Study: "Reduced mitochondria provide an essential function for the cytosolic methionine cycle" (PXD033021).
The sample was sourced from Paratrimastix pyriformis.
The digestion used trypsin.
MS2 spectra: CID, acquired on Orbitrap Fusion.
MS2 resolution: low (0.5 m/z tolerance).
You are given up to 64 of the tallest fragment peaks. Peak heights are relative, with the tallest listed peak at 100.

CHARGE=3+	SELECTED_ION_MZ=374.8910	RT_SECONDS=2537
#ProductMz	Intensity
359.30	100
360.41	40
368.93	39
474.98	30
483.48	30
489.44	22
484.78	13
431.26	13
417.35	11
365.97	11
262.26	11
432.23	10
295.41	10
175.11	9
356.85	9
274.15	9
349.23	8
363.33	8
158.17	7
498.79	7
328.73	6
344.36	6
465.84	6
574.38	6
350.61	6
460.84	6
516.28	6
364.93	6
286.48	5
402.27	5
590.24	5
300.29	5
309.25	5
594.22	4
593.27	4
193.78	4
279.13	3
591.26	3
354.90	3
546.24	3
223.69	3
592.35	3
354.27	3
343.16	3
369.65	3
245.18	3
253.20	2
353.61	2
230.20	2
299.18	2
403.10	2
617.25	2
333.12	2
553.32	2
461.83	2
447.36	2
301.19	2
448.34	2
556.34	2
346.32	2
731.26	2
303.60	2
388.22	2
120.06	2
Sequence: [TMT6plex]-RFTGGISR (prob. 99%)
Modifications: a TMT 6/10/11-plex tag on the N-terminus
Molecular formula: C46[13C]4H84N15[15N]O13
Error: +0.3 ppm
Matched intensity: 25%
Backbone bonds with an ion: 3 of 7
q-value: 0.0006
From protein: 60S ribosomal protein L17 (PAPYR_9560, A0ABQ8UDM6)
Location: 68-75
Taxon: Paratrimastix pyriformis
Peak identities:
175.11 y(1)
262.26 y(2)
489.44 y(5)
431.26 b(6)(2+)
474.98 b(7)(2+)
365.97 b(5)-18(2+)
368.93 prec-18(3+)
120.06 imm(F)